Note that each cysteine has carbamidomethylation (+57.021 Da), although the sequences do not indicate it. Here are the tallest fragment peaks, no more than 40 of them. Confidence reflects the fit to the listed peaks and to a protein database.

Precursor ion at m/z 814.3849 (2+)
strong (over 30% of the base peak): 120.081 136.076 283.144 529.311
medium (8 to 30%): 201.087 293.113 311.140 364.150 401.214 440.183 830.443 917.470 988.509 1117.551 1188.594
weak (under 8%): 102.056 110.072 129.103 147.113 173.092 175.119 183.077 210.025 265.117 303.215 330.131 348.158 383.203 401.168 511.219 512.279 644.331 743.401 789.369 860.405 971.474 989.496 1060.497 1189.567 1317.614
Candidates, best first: {"FYEAEASSVDPERK": "99%"}
Modifications: none
Chemical formula: C71H106N18O26
Precursor mass error: +1.6 ppm
Share of listed intensity explained: 88%
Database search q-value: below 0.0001
Source protein: NADH:ubiquinone reductase (non-electrogenic) (nde-2, Q7S2Y9)
Observed mass: 1626.755 Da
Identified fragments: E immonium 102.06, F immonium 120.08, y1-H2O 129.10, Y immonium 136.08, y1 147.11, int EA-CO 173.09, int EA-H2O 183.08, int EA 201.09, int YE-CO 265.12, a2 283.14, int YE 293.11, y2 303.22, b2 311.14, int EAE 330.13, int YEA 364.15, int PER 383.20, int EAEA 401.17, b3 440.18, b4 511.22, y4-NH3 512.28, y4 529.31, y6 743.40, y7 830.44, y8 917.47, y9-NH3 971.47, y9 988.51, y10 1117.55, y11 1188.59

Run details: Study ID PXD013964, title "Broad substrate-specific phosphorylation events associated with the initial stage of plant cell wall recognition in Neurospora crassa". The material is from Neurospora crassa. Recorded for this sample: strain: FGSC 2489; genotype: wild type; medium: Vogel's salts, pre-grown on 2% sucrose; treatment: cellobiose; dose: 0.5%; time: 2 minute. Proteins were subjected to digestion with trypsin. MS instrument: Q Exactive.